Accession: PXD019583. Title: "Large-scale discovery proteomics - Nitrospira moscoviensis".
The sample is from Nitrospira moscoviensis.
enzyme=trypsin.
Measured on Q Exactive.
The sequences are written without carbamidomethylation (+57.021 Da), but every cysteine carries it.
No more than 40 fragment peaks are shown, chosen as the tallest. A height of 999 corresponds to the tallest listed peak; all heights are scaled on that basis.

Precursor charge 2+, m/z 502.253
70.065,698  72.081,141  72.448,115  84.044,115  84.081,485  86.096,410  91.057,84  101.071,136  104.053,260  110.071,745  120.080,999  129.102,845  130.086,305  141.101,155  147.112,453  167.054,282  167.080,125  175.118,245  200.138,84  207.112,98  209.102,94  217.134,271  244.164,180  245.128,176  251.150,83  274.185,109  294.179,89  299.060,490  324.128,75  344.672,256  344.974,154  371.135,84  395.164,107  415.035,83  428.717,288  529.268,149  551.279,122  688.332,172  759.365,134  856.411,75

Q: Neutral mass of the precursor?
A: The calculation (m/z − 1.00728) × 2 returns 1002.491 Da.

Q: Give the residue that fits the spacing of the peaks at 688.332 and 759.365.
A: The difference is 71.033, which corresponds to alanine (A), residue mass 71.037.

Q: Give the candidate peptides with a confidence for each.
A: FPAHADAFK, probable

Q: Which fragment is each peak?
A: 70.065 (imm P), 84.081 (imm K-NH3), 110.071 (imm H), 120.080 (imm F), 129.102 (y1-H2O), 130.086 (y1-NH3), 147.112 (y1), 209.102 (int. AH), 217.134 (a2), 245.128 (b2), 294.179 (y2), 324.128 (int. HAD), 344.672 (y6^2), 395.164 (int. AHAD), 428.717 (y8^2), 551.279 (y5), 688.332 (y6), 759.365 (y7)

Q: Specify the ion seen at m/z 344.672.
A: m/z 344.672 = y6^2; the last 6 residues (HADAFK), charge 2+.

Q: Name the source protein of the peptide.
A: Uncharacterized protein (NITMOv2_0519, A0A0K2G7Q4), residues 377 to 385.